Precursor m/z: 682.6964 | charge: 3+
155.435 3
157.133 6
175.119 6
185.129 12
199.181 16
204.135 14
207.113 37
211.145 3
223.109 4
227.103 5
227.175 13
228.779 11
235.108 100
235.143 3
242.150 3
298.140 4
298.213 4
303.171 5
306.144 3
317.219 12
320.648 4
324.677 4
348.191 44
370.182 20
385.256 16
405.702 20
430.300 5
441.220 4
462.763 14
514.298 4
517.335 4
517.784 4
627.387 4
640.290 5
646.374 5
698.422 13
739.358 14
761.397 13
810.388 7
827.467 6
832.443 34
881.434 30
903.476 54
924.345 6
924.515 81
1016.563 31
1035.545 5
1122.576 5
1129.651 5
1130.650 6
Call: HGTALC(cam)VAALQPEAIEPLR
Match confidence: 0.99
Modifications: carbamidomethylation on C6
Calculated monoisotopic mass: 2045.0728 Da
Precursor mass error: -2.6 ppm
Share of listed intensity explained: 37%
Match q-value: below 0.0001
From protein: Small ribosomal subunit protein uS9m (mrps-9, P34388)
Position in protein: 343-361
Observed mass: 2045.067 Da
Ions assigned: 175.119 y(1) | 385.256 y(3) | 514.298 y(4) | 627.387 y(5) | 698.422 y(6) | 827.467 y(7) | 924.515 y(8) | 462.763 y(8) 2+ | 640.290 b(6) | 320.648 b(6) 2+ | 739.358 b(7) | 370.182 b(7) 2+ | 810.388 b(8) | 405.702 b(8) 2+ | 881.434 b(9) | 441.220 b(9) 2+ | 1122.576 b(11) | 1035.545 y(9)-NH3 | 517.784 y(9)-H2O 2+ | 242.150 VAA internal | 298.140 PEA internal

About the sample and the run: Sample: Caenorhabditis elegans. Digested with trypsin. The mass spectrometer used was Q Exactive HF, with HCD as the fragmentation method.